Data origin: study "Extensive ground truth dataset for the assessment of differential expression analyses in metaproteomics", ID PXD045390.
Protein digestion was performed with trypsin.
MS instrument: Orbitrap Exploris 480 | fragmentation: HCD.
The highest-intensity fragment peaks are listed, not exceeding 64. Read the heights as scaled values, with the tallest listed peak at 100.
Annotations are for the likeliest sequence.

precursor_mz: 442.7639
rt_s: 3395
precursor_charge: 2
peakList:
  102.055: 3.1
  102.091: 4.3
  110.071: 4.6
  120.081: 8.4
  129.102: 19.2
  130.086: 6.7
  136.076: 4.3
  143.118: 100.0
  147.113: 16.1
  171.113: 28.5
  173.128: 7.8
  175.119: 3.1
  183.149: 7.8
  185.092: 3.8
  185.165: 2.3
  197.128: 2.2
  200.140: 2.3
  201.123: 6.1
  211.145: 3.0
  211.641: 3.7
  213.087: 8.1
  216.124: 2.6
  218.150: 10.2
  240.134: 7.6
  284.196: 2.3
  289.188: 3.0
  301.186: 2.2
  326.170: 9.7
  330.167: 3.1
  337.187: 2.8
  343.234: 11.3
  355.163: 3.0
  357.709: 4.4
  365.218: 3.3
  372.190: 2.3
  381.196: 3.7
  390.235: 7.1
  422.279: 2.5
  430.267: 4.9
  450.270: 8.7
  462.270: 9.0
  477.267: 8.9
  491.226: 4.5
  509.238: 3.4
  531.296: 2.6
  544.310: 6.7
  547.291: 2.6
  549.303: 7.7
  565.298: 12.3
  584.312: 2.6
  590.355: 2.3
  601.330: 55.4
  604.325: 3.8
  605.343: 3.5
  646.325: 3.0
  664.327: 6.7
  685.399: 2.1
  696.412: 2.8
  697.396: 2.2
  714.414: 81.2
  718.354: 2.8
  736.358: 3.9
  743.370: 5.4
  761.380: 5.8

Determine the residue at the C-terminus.
Lysine, i.e. K.

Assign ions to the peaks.
mz,ion
147.11,y1
343.23,y3
430.27,y4
544.31,y5
601.33,y6
714.41,y7
357.71,y7^2
171.11,b2
284.20,b3
129.10,y1-H2O
130.09,y1-NH3
143.12,a2
185.09,SP internal
197.13,PV internal
372.19,LGNS internal

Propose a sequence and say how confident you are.
GILGNSPVK
Chance of being right: 99%
Another precursor seems to contribute: ELHELNLSTAAK, charge 3, m/z 442.57; its peaks: y2 218.15, y3 289.19, y4 390.24, y5 477.27, b4 509.24, y6 590.36, b6 736.36